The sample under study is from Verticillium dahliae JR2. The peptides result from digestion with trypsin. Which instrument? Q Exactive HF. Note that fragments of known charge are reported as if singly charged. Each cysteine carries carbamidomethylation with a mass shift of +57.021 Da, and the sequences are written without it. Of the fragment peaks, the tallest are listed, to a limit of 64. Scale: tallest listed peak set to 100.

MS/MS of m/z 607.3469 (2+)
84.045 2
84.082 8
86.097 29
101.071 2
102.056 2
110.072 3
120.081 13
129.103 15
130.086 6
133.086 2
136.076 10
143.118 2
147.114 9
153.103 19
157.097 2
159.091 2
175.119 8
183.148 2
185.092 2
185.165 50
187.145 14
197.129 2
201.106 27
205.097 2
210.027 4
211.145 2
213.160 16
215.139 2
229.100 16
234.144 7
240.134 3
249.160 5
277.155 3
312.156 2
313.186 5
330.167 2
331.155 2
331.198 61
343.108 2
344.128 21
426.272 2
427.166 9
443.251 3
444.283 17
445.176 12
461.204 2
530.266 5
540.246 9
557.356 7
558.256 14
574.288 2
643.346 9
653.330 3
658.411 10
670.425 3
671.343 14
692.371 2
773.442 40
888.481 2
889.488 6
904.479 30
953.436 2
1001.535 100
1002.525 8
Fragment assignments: 84.082 immonium K-NH3, 86.097 immonium L/I, 129.103 y_1-H2O, 130.086 y_1-NH3, 147.114 y_1, 157.097 int PS-CO, 183.148 int LP-CO, 185.092 int PS, 185.165 a_2, 187.145 int TI-CO, 197.129 int TI-H2O, 201.106 int PM-CO, 211.145 int LP, 213.160 b_2, 215.139 int TI, 229.100 int PM, 234.144 y_2, 312.156 int DTI-H2O, 313.186 y_3-H2O, 330.167 int DTI, 331.198 y_3, 344.128 int PMD, 426.272 y_4-H2O, 443.251 int DTIL, 444.283 y_4, 445.176 int PMDT, 461.204 int MDTI, 557.356 y_5, 558.256 int PMDTI, 658.411 y_6, 671.343 int PMDTIL, 773.442 y_7, 904.479 y_8, 1001.535 y_9
ID: VLPMDTILPSK (99%)
PTMs: none; Explained intensity: 79%; Backbone bonds with an ion: 9 of 10; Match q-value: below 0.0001; Precursor neutral mass: 1212.679 Da